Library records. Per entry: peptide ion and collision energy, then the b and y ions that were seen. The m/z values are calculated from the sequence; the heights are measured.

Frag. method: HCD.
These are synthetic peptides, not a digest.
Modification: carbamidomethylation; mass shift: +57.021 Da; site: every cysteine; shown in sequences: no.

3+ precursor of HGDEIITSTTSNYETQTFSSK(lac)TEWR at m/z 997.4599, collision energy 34
175.119	51	y(1)
195.088	10	b(2)
361.198	42	y(2)
439.157	28	b(4)
490.241	10	y(3)
552.241	25	b(5)
591.289	32	y(4)
665.325	68	b(6)
710.323	20	b(13)^2
766.373	23	b(7)
791.405	14	y(5)
853.405	15	b(8)
878.437	34	y(6)
954.453	58	b(9)
965.469	100	y(7)
1112.537	51	y(8)
1142.532	12	b(11)
1213.585	69	y(9)
1256.575	24	b(12)
1341.643	28	y(10)
1442.691	42	y(11)
1548.681	14	b(14)
1571.734	20	y(12)

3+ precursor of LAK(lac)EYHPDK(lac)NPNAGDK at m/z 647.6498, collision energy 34
147.113	27	y(1)
185.128	20	b(2)
262.140	9	y(2)
301.151	4	y(6)^2
319.161	22	y(3)
385.245	14	b(3)
390.198	17	y(4)
504.241	5	y(5)
514.287	2	b(4)
564.270	26	y(10)^2
601.294	54	y(6)
632.799	17	y(11)^2
677.350	3	b(5)
714.331	10	y(12)^2
715.337	17	y(7)
778.852	16	y(13)^2
814.409	5	b(6)
878.910	59	y(14)^2
914.429	57	y(15)^2
915.453	41	y(8)
1030.480	12	y(9)
1127.533	100	y(10)
1226.605	2	b(9)
1264.592	10	y(11)
1340.648	2	b(10)
1427.655	5	y(12)
1556.698	4	y(13)

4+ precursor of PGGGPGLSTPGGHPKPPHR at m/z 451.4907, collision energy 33
155.081	9	b(2)
175.119	19	y(1)
205.119	1	y(3)^2
212.103	10	b(3)
253.645	11	y(4)^2
269.124	21	b(4)
312.178	2	y(2)
360.533	13	y(10)^3
366.177	5	b(5)
366.219	6	y(6)^2
394.216	1	y(11)^3
409.231	11	y(3)
423.199	59	b(6)
434.749	6	y(7)^2
463.259	1	y(8)^2
491.770	15	y(9)^2
506.283	73	y(4)
531.287	4	y(16)^3
536.283	13	b(7)
540.297	90	y(10)^2
569.301	1	y(18)^3
590.820	7	y(11)^2
623.315	3	b(8)
634.336	5	y(12)^2
634.378	6	y(5)
731.431	100	y(6)
868.490	1	y(7)
925.511	1	y(8)
982.533	4	y(9)
1079.586	3	y(10)

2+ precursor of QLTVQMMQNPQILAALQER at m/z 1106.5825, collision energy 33
175.119	10	y(1)
242.150	18	b(2)
304.162	6	y(2)
343.198	13	b(3)
432.220	10	y(3)
442.266	6	b(4)
545.304	12	y(4)
569.833	1	y(10)^2
570.325	4	b(5)
616.341	18	y(5)
687.378	23	y(6)
701.365	3	b(6)
800.462	30	y(7)
832.406	2	b(7)
913.547	11	y(8)
960.464	1	b(8)
1041.605	5	y(9)
1074.507	2	b(9)
1138.658	100	y(10)
1171.560	1	b(10)
1252.701	38	y(11)
1380.759	29	y(12)
1511.800	34	y(13)
1642.840	23	y(14)
1770.899	15	y(15)
1869.967	3	y(16)
1971.015	2	y(17)

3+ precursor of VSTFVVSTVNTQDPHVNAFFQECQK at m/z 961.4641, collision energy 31
147.113	24	y(1)
187.108	19	b(2)
275.171	4	y(2)
288.155	36	b(3)
435.224	100	b(4)
534.292	47	b(5)
564.245	21	y(4)
586.264	2	y(9)^2
692.303	31	y(5)
720.393	1	b(7)
752.854	68	y(12)^2
810.367	2	y(13)^2
821.440	3	b(8)
839.372	28	y(6)
856.436	2	b(16)^2
874.396	4	y(14)^2
924.920	8	y(15)^2
981.942	26	y(16)^2
986.440	19	y(7)
1031.476	26	y(17)^2
1057.477	13	y(8)
1082.000	25	y(18)^2
1125.516	34	y(19)^2
1160.074	3	b(21)^2
1171.520	34	y(9)
1175.050	20	y(20)^2
1224.584	7	y(21)^2
1224.595	7	b(22)^2
1270.589	20	y(10)
1368.640	3	b(24)^2
1378.685	1	b(13)
1504.700	78	y(12)
1619.727	16	y(13)
1848.833	1	y(15)

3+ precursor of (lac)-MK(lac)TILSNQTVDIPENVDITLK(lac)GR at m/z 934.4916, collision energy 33
175.119	13	y(1)
204.069	3	b(1)
232.140	9	y(2)
404.185	30	b(2)
432.257	9	y(3)
505.233	16	b(3)
545.341	8	y(4)
618.317	10	b(4)
646.388	17	y(5)
657.357	13	y(11)^2
731.401	8	b(5)
759.472	18	y(6)
818.433	2	b(6)
874.499	34	y(7)
973.568	9	y(8)
1060.534	3	b(8)
1087.611	16	y(9)
1161.582	1	b(9)
1216.653	8	y(10)
1313.706	100	y(11)
1426.790	5	y(12)
1541.817	13	y(13)
1640.885	4	y(14)
1741.933	2	y(15)

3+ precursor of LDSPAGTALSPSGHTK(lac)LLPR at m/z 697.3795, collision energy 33
175.119	8	y(1)
229.118	41	b(2)
272.172	26	y(2)
316.150	11	b(3)
385.256	13	y(3)
400.255	1	y(6)^2
413.203	2	b(4)
468.785	7	y(7)^2
484.240	2	b(5)
497.296	5	y(8)^2
498.340	10	y(4)
540.812	7	y(9)^2
541.262	1	b(6)
589.338	78	y(10)^2
632.854	62	y(11)^2
642.309	1	b(7)
689.396	22	y(12)^2
698.456	14	y(5)
713.346	2	b(8)
724.915	24	y(13)^2
775.438	10	y(14)^2
799.504	27	y(6)
803.949	40	y(15)^2
839.468	24	y(16)^2
887.994	16	y(17)^2
931.510	5	y(18)^2
936.562	11	y(7)
989.024	2	y(19)^2
993.584	12	y(8)
1080.616	13	y(9)
1177.669	100	y(10)
1264.701	50	y(11)
1377.785	12	y(12)
1448.822	5	y(13)
1549.870	1	y(14)
1606.891	2	y(15)
1677.928	1	y(16)

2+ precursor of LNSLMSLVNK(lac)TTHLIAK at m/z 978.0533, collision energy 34
147.113	22	y(1)
218.150	30	y(2)
228.134	55	b(2)
315.166	100	b(3)
331.234	13	y(3)
428.250	6	b(4)
444.318	10	y(4)
581.377	30	y(5)
682.425	18	y(6)
783.472	12	y(7)
983.588	13	y(8)
1097.631	43	y(9)
1196.700	47	y(10)
1309.784	18	y(11)
1396.816	45	y(12)
1527.856	29	y(13)